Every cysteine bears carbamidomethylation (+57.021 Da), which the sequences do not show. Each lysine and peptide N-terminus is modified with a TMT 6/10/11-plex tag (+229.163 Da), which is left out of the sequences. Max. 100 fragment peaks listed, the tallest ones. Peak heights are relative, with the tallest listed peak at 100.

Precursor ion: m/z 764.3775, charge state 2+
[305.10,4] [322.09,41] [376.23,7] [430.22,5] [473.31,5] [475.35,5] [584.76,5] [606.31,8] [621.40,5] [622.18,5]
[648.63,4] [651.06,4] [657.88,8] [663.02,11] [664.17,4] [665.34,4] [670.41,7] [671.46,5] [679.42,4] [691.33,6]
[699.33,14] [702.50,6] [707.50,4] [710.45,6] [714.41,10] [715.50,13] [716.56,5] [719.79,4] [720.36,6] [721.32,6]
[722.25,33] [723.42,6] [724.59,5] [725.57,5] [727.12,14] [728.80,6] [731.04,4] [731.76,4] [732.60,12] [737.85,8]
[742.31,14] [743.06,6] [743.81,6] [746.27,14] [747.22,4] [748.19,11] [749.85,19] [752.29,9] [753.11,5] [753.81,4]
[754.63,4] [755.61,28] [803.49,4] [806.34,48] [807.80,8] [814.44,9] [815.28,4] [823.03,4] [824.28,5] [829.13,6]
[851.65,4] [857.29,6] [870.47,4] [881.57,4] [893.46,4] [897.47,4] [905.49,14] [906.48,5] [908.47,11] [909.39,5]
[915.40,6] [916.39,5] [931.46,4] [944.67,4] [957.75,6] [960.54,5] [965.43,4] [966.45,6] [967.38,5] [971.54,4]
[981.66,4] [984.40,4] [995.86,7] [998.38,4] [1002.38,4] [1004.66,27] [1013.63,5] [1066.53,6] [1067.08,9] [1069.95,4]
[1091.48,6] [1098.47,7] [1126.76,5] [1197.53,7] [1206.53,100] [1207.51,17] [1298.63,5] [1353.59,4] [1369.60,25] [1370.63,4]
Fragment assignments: 322.09 [y(2)], 722.25 [y(5)], 984.40 [y(7)], 1098.47 [y(8)], 430.22 [b(2)], 691.33 [b(4)], 806.34 [b(5)], 905.49 [b(6)], 1091.48 [b(7)], 1206.53 [b(8)], 1353.59 [b(9)], 305.10 [y(2)-NH3], 966.45 [y(7)-H2O], 755.61 [prec-H2O++], 723.42 [y(5) M+1], 906.48 [b(6) M+1], 1207.51 [b(8) M+1]
Likeliest peptide: AENFDVWDFR (almost certain, 99%)
PTMs: only the fixed ones; Chemical formula: C68[13C]4H99N16[15N]O20; Calculated monoisotopic mass: 1526.7357 Da; Precursor error: +3.1 ppm; Share of listed intensity explained: 38%; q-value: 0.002; From protein: Methylglyoxal reductase DkgA (dkgA, Q8XBT6); Species: Escherichia coli

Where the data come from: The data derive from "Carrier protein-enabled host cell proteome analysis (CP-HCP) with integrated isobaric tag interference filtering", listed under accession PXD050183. Species sampled: Escherichia coli. Recorded for this sample: strain: DH5-alpha; material: cell lysate digest; medium: LB broth. Proteins were cut into peptides with trypsin. The fragmentation method was CID, and the measurements were made on Orbitrap Fusion. Fragment tolerance: 0.5 m/z.